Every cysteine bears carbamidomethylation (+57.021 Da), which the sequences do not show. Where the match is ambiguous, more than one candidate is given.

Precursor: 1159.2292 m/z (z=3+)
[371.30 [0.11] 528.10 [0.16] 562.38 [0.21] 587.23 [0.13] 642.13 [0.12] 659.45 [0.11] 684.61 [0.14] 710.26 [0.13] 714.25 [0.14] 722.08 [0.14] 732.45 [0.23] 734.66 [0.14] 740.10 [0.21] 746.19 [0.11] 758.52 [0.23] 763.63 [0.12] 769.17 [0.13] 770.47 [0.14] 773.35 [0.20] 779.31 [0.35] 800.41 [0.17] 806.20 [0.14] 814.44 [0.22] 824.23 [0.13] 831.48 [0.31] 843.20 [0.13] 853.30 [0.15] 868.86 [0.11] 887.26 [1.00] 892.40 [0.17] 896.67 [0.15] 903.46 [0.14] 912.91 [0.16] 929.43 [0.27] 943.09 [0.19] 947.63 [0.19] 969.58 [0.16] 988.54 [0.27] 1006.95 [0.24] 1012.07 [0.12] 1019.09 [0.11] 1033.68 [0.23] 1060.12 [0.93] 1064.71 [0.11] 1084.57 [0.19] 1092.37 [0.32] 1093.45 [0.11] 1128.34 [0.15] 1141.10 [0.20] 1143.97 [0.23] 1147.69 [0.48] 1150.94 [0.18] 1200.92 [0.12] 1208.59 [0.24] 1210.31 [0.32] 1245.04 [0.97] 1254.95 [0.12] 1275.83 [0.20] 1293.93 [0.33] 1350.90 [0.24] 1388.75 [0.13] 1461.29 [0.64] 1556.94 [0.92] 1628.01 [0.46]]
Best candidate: ALQNQGYNVAMTGDGVNDAPALKNSDVGIAMGQR
Confidence: 99%
Chemical formula: C144H235N45O51S2
Error: +1.1 ppm
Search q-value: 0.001
Observed mass: 3474.666 Da
Peak labels:
[371.30 [0.11](?) 528.10 [0.16](?) 562.38 [0.21](y(5)) 587.23 [0.13](?) 642.13 [0.12](?) 659.45 [0.11](?) 684.61 [0.14](?) 710.26 [0.13](y(21)+++) 714.25 [0.14](?) 722.08 [0.14](?) 732.45 [0.23](y(7)) 734.66 [0.14](?) 740.10 [0.21](?) 746.19 [0.11](?) 758.52 [0.23](b(7)-NH3) 763.63 [0.12](?) 769.17 [0.13](?) 770.47 [0.14](?) 773.35 [0.20](?) 779.31 [0.35](y(15)++) 800.41 [0.17](?) 806.20 [0.14](?) 814.44 [0.22](y(8)-NH3 or y(16)++) 824.23 [0.13](?) 831.48 [0.31](y(8)) 843.20 [0.13](?) 853.30 [0.15](?) 868.86 [0.11](?) 887.26 [1.00](?) 892.40 [0.17](?) 896.67 [0.15](?) 903.46 [0.14](?) 912.91 [0.16](?) 929.43 [0.27](?) 943.09 [0.19](?) 947.63 [0.19](?) 969.58 [0.16](?) 988.54 [0.27](b(9)) 1006.95 [0.24](?) 1012.07 [0.12](?) 1019.09 [0.11](?) 1033.68 [0.23](y(10)) 1060.12 [0.93](?) 1064.71 [0.11](y(21)++) 1084.57 [0.19](?) 1092.37 [0.32](?) 1093.45 [0.11](?) 1128.34 [0.15](?) 1141.10 [0.20](?) 1143.97 [0.23](y(23)++) 1147.69 [0.48](y(11)) 1150.94 [0.18](?) 1200.92 [0.12](?) 1208.59 [0.24](?) 1210.31 [0.32](?) 1245.04 [0.97](y(25)++) 1254.95 [0.12](?) 1275.83 [0.20](y(12)) 1293.93 [0.33](y(26)++) 1350.90 [0.24](?) 1388.75 [0.13](y(13)) 1461.29 [0.64](y(29)++) 1556.94 [0.92](y(15)) 1628.01 [0.46](y(16))]

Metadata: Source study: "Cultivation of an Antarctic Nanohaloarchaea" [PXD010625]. Sample conditions: run type: fraction series; organism: Candidatus Nanohaloarchaeum antarcticus with Halorubrum lacusprofundi (enrichment co-culture); material: cells (whole cell protein extract); extract: SDS-PAGE gel slice, in-gel trypsin digest; fraction: gel slice above 315 kDa. Digestion of the proteins employed trypsin. Instrument used: Orbitrap Fusion Lumos. The fragment scans are low resolution (about ±0.5 m/z).